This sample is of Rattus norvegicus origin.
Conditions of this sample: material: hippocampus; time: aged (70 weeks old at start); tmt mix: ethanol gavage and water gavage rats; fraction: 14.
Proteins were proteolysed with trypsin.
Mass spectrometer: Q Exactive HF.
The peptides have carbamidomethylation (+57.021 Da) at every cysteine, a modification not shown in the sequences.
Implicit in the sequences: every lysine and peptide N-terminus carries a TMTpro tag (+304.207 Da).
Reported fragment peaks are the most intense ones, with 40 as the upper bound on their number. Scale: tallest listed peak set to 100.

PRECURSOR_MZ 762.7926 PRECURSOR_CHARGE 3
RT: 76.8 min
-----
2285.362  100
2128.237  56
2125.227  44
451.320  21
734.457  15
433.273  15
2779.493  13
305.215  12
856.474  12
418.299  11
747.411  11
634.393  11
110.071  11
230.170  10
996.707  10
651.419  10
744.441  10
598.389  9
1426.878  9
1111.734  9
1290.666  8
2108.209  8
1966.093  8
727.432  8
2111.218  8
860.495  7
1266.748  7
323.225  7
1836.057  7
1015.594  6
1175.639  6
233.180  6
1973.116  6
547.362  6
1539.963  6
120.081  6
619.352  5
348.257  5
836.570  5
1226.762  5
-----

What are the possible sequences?
QWQLSLDDLKK
Posterior probability: 0.99

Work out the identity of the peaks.
305.215 = intact tag, 433.273 = b1, 451.320 = y1, 547.362 = y4-H2O++, 619.352 = b2, 747.411 = b3, 860.495 = b4, 996.707 = y3, 1111.734 = y4, 1175.639 = b7, 1226.762 = y5, 1290.666 = b8, 1426.878 = y7, 1539.963 = y8, 1836.057 = b10

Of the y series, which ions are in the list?
y1, y3, y4, y5, y7 and y8.

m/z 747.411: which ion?
The signal at m/z 747.411 is annotated b3: the first 3 residues (QWQ), charge 1+.